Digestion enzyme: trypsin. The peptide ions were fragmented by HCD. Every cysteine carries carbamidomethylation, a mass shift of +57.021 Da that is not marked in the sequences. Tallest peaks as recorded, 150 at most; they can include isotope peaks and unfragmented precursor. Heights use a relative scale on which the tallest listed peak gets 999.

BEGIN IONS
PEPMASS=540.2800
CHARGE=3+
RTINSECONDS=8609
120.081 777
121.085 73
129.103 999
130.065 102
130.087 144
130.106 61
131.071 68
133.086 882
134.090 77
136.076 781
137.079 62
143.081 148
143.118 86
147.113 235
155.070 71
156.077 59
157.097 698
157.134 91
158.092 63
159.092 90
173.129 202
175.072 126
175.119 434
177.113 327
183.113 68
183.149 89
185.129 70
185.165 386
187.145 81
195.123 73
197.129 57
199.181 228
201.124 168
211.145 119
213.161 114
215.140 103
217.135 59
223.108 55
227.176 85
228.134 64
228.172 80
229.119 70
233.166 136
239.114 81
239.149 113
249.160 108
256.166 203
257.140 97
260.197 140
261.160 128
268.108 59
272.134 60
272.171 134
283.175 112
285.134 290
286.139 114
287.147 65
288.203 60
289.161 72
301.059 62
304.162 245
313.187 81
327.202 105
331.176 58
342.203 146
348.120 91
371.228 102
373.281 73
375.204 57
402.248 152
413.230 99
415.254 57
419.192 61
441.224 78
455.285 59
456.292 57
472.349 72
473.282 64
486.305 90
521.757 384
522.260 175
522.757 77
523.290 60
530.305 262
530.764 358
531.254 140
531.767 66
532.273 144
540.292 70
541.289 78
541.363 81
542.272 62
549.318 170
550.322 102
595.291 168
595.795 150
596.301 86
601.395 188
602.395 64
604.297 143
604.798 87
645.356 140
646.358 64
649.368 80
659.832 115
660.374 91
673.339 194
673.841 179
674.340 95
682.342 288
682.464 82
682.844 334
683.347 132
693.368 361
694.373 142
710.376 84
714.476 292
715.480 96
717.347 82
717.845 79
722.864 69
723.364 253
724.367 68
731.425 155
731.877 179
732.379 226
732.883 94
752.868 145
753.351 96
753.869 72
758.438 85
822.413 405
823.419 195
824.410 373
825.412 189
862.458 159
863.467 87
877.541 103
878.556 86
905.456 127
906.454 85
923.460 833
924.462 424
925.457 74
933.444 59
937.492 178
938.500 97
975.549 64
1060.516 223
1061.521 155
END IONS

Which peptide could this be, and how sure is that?
(carb)-LVGVFHTEYGALNR
Assignment confidence: secure

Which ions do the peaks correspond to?
175.119 = y1 | 289.161 = y2 | 402.248 = y3 | 473.282 = y4 | 530.305 = y5 | 693.368 = y6 | 822.413 = y7 | 923.460 = y8 | 1060.516 = y9 | 530.764 = y9^2 | 604.297 = y10^2 | 682.342 = y12^2 | 731.877 = y13^2 | 157.097 = b1 | 256.166 = b2 | 313.187 = b3 | 722.864 = b13^2 | 158.092 = y1-17 | 272.134 = y2-17 | 257.140 = y5-17^2 | 905.456 = y8-18 | 521.757 = y9-18^2 | 595.291 = y10-18^2 | 673.339 = y12-18^2 | 723.364 = y13-17^2 | 129.103 = a1 | 228.172 = a2 | 157.134 = int(AL-28) | 185.129 = int(AL) | 228.134 = int(LN) | 239.114 = int(HT) | 285.134 = int(FH) | 441.224 = int(GVFH) | 120.081 = imm. F | 136.076 = imm. Y | 121.085 = imm. F+i | 130.106 = a1+i | 137.079 = imm. Y+i | 286.139 = int(FH)+i | 522.260 = y9-18^2+i | 522.757 = y9-18^2+2i | 595.795 = y10-18^2+i | 596.301 = y10-18^2+2i | 604.798 = y10^2+i | 673.841 = y12-18^2+i | 674.340 = y12-18^2+2i | 682.844 = y12^2+i | 683.347 = y12^2+2i | 694.373 = y6+i | 732.379 = y13^2+i | 732.883 = y13^2+2i | 823.419 = y7+i | 906.454 = y8-18+i | 924.462 = y8+i | 925.457 = y8+2i | 1061.521 = y9+i

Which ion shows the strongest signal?
m/z 129.103 is a1: the first residue (L), charge 1+, minus CO.

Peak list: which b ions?
b1, b2, b3 and b13.